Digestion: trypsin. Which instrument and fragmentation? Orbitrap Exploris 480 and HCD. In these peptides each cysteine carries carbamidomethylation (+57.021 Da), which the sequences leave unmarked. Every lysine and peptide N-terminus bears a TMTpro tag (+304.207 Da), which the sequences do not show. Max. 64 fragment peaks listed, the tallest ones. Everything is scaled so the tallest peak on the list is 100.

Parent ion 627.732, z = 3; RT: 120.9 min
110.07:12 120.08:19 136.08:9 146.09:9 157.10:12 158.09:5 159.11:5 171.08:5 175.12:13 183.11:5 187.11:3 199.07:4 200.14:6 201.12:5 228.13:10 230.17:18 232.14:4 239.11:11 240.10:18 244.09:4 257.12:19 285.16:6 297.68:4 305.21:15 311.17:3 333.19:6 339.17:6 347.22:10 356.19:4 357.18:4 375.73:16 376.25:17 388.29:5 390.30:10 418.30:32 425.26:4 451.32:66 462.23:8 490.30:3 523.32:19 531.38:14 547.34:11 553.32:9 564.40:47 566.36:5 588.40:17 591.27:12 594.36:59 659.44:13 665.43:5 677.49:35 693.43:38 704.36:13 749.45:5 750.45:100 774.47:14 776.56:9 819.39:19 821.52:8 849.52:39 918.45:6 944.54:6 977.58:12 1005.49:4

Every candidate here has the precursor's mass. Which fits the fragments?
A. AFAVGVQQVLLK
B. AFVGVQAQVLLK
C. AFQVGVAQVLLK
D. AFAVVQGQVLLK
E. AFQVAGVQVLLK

Choice A, AFAVGVQQVLLK.

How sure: 0.99
Explained peaks:
b5	750.45
y1	451.32
b3	594.36
y2	564.40
b6	849.52
b4	693.43
y3	677.49
Imm-F	120.08
int(QQ)	257.12
b2	523.32
b1	376.25
cleaved tag	305.21
int(VG)	157.10
b7	977.58
int(VQ)	228.13
y4	776.56
a6	821.52
int(VQ-CO)	200.14
int(GVQ)	285.16
a3	566.36
a4	665.43
int(VQQ)	356.19
Probable co-eluting peptide: ILGADTSVDLEETGR, charge 3, m/z 627.34; its peaks: y1 175.12, y2 232.14, y3 333.19, y4 462.23, b2 531.38, b3 588.40, y5 591.27, b4 659.44, y6 704.36, b5 774.47, y7 819.39, y8 918.45, y9 1005.49